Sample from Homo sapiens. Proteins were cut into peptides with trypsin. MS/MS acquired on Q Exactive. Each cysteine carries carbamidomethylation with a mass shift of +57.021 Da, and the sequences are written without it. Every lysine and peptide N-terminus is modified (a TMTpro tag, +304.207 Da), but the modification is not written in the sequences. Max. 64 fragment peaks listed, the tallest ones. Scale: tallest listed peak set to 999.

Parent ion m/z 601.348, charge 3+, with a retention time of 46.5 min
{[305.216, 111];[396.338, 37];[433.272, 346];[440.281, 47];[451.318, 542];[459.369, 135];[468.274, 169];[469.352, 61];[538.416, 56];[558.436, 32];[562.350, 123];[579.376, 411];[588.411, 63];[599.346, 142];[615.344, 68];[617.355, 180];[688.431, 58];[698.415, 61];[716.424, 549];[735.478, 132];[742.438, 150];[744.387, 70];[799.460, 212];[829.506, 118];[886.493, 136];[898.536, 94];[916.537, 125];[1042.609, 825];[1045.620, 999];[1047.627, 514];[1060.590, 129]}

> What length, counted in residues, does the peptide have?
The peptide is 11 residues long.

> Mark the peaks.
451.318 = y1, 579.376 = y2, 742.438 = y3, 799.460 = y4, 886.493 = y5, 433.272 = b1, 617.355 = b3, 716.424 = b4, 829.506 = b5, 916.537 = b6, 1060.590 = b8, 562.350 = y2-NH3, 599.346 = b3-H2O, 698.415 = b4-H2O, 898.536 = b6-H2O, 688.431 = a4, 305.216 = intact tag

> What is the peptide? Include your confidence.
QPSVLSSGYQK - 99%

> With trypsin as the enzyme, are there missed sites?
None.

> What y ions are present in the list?
y1, y2, y3, y4 and y5.